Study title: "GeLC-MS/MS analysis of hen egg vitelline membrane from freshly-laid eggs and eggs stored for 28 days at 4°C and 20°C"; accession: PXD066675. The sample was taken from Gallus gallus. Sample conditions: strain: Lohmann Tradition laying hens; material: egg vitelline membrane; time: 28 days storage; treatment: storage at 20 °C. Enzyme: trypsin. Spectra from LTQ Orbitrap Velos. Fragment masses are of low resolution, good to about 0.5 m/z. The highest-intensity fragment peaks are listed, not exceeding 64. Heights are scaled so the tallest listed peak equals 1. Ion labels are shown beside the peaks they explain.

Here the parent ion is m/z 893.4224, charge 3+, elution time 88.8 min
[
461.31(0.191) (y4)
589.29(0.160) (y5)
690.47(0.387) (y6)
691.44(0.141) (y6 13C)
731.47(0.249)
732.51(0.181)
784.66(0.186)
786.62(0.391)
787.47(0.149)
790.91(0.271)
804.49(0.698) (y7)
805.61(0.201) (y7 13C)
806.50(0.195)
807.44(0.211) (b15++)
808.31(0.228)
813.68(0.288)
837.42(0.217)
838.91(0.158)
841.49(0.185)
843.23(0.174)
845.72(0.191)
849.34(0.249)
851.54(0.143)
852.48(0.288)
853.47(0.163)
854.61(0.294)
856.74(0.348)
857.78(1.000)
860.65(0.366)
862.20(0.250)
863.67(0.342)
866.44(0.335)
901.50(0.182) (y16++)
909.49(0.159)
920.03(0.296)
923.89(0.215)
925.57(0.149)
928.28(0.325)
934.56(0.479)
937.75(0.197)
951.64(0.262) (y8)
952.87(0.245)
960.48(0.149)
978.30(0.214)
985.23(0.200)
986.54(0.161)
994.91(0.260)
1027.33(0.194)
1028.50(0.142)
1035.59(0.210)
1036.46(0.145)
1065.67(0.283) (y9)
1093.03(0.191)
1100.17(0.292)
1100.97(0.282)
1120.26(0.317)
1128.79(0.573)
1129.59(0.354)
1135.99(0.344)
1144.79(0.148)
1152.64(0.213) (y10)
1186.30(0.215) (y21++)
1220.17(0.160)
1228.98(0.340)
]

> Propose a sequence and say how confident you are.
GYSLGNWVCAAKFESNFNTQATNR (near certain, 99%)

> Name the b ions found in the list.
b15.